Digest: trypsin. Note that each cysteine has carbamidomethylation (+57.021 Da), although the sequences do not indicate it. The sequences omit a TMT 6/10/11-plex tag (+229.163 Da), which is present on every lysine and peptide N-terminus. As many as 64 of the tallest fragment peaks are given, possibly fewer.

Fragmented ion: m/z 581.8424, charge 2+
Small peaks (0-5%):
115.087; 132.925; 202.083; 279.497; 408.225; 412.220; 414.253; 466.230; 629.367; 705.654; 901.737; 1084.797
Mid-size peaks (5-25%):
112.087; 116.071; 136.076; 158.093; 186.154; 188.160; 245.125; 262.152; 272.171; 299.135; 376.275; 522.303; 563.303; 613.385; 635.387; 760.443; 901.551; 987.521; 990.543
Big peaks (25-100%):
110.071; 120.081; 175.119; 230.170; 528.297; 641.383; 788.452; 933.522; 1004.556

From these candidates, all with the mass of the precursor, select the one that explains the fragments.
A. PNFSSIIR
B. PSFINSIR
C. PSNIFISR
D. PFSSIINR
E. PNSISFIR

Option C.

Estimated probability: 0.99
Ions assigned:
175.119	y1
262.152	y2
522.303	y4
635.387	y5
414.253	b2
528.297	b3
641.383	b4
788.452	b5
158.093	y1-NH3
245.125	y2-NH3
613.385	a4
202.083	int SN
112.087	imm(R-NH3)
120.081	imm(F)
230.170	intact tag